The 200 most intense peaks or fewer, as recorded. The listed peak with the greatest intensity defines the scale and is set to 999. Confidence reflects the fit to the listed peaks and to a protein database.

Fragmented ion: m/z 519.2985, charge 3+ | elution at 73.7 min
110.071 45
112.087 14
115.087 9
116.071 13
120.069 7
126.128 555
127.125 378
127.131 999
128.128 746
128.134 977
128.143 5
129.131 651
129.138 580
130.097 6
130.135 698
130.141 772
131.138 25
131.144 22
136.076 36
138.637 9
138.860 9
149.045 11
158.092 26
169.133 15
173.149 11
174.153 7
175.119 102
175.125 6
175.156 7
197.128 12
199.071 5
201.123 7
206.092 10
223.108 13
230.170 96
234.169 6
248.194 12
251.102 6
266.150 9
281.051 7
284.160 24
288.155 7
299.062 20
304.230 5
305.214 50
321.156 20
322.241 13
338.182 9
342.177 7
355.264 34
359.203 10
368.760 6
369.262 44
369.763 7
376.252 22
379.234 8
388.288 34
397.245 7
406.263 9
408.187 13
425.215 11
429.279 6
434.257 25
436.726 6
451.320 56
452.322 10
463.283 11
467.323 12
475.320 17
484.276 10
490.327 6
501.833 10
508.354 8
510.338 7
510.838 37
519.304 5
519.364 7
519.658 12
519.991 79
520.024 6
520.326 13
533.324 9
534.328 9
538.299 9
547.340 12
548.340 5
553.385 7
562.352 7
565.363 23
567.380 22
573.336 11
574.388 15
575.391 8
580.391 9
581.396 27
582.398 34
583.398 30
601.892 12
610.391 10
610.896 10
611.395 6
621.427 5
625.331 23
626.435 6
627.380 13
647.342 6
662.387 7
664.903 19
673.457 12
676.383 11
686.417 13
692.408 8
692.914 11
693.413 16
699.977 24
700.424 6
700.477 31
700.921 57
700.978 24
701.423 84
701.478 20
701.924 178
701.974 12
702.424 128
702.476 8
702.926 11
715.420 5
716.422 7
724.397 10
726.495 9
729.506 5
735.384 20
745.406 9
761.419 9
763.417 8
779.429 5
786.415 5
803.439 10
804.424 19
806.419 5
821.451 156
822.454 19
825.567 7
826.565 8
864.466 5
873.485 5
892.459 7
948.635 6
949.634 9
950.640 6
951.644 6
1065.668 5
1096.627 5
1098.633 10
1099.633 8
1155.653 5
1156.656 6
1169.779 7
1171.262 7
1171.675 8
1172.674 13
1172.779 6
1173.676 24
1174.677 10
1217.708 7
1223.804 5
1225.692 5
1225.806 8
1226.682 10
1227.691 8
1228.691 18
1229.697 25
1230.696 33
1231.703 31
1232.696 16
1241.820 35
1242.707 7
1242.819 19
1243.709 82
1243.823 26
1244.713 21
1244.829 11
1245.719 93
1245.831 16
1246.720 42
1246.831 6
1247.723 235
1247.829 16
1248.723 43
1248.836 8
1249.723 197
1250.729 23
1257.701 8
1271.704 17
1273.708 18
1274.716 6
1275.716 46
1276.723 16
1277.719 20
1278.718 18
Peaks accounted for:
451.320 y1
565.363 y2
397.245 y4++
434.257 b1
547.340 b2
676.383 b3
763.417 b4
892.459 b5
745.406 b4-H2O
406.263 a1
864.466 a5
305.214 tag ion
126.128 tag reporter
127.125 tag reporter
127.131 tag reporter
128.128 tag reporter
128.134 tag reporter
128.143 tag reporter
129.131 tag reporter
129.138 tag reporter
130.135 tag reporter
130.141 tag reporter
131.138 tag reporter
131.144 tag reporter
452.322 y1 13C
548.340 b2 13C
Call: [TMTpro]-ELESEVNK[TMTpro] (prob. 0.90)
Molecular formula: C55[13C]14H116N12[15N]4O23; Calculated mass: 1554.8750 Da; Explained intensity: 64%; Bonds covered: 7 of 7; Species: Homo sapiens

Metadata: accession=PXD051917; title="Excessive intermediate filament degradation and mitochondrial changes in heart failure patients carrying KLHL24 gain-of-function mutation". The sample was taken from Homo sapiens. Peptides were produced with trypsin as the protease. Instrument: Orbitrap Exploris 480, HCD.